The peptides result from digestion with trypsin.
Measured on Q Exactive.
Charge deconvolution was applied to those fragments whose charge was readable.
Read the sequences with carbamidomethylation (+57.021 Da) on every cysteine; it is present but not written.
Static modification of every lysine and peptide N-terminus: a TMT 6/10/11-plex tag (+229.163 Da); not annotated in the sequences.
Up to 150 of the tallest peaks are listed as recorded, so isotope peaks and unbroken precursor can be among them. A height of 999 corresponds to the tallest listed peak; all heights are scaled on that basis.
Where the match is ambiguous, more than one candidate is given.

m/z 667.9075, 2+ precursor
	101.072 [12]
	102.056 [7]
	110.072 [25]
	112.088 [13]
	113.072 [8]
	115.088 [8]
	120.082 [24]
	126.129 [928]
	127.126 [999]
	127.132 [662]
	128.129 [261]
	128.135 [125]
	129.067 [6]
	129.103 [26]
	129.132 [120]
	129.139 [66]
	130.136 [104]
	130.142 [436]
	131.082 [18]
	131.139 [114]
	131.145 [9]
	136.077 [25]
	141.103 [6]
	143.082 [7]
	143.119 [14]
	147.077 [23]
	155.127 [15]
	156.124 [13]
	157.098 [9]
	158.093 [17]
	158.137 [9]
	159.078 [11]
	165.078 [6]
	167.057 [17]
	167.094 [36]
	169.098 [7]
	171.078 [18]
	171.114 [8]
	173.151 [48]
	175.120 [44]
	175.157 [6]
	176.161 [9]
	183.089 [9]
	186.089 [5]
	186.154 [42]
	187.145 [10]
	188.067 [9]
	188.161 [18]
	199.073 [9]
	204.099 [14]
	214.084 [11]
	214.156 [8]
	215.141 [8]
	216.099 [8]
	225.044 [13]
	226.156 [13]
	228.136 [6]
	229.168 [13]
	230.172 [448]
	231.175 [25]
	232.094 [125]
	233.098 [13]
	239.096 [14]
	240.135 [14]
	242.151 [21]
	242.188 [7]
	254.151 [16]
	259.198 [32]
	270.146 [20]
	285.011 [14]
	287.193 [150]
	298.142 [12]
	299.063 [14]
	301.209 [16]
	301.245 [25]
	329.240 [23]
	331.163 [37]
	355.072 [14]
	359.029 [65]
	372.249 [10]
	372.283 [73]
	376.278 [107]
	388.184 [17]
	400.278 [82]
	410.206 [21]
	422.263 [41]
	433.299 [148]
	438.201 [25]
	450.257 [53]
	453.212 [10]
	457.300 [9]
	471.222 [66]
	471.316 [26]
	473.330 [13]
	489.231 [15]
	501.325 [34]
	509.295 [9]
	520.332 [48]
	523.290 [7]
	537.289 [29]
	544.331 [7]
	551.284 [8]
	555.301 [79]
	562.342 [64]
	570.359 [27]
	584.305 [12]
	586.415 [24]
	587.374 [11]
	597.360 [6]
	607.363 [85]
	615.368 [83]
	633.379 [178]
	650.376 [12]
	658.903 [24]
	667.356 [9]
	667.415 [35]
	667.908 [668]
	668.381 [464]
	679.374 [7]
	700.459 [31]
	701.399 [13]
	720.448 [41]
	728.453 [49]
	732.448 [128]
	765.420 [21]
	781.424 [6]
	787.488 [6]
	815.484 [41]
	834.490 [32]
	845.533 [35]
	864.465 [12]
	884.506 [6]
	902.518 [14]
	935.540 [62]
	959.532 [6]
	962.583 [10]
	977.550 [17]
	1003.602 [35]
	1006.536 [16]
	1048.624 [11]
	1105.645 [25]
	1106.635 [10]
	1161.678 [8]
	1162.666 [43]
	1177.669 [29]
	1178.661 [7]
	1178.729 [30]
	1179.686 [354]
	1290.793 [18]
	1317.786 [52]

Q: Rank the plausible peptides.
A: GITNLSSGK
Reliability: 99%
Could also be: none in contention

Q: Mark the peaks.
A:
tag reporter 126.129
tag reporter 127.126
tag reporter 127.132
tag reporter 128.129
tag reporter 128.135
tag reporter 129.132
tag reporter 129.139
tag reporter 130.136
tag reporter 130.142
tag reporter 131.139
tag reporter 131.145
internal-SSG-H2O 214.084
tag ion 230.172
tag ion iso1 231.175
internal-SSG 232.094
internal-SSG iso1 233.098
a1 259.198
b1 287.193
a2 372.283
y1 376.278
b2 400.278
y2 433.299
a3 473.330
b3 501.325
y3 520.332
a4 587.374
b4-H2O 597.360
y4 607.363
b4 615.368
p-H2O++ 658.903
p++ 667.908
a5 700.459
y5 720.448
b5 728.453
a6 787.488
b6 815.484
y6 834.490
b7-H2O 884.506
b7 902.518
y7 935.540
b8 959.532
y8 1048.624

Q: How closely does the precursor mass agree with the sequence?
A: Using the theoretical m/z of 667.9058, one obtains an error of +2.5 ppm.